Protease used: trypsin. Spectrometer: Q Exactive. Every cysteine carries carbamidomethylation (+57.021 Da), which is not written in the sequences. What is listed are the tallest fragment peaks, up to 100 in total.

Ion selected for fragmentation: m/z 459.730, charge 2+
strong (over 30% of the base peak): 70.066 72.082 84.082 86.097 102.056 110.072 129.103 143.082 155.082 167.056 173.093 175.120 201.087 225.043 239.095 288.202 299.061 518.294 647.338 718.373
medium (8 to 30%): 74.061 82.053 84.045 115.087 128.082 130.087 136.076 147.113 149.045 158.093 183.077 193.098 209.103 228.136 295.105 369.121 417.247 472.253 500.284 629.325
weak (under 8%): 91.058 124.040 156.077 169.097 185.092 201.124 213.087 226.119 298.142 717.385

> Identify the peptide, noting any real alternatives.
{"EAAETELR": "99%"}

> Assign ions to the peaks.
175.120: y1; 288.202: y2; 417.247: y3; 518.294: y4; 647.338: y5; 718.373: y6; 201.087: b2; 158.093: y1-NH3; 500.284: y4-H2O; 629.325: y5-H2O; 183.077: b2-H2O; 102.056: a1; 173.093: a2; 74.061: imm. T; 84.045: imm. E-H2O; 86.097: imm. L/I

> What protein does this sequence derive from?
Membrane fusion protein (MFP) family protein (Pden_2037, A1B3N5), residues 297 to 304.

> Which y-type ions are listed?
y1, y2, y3, y4, y5 and y6.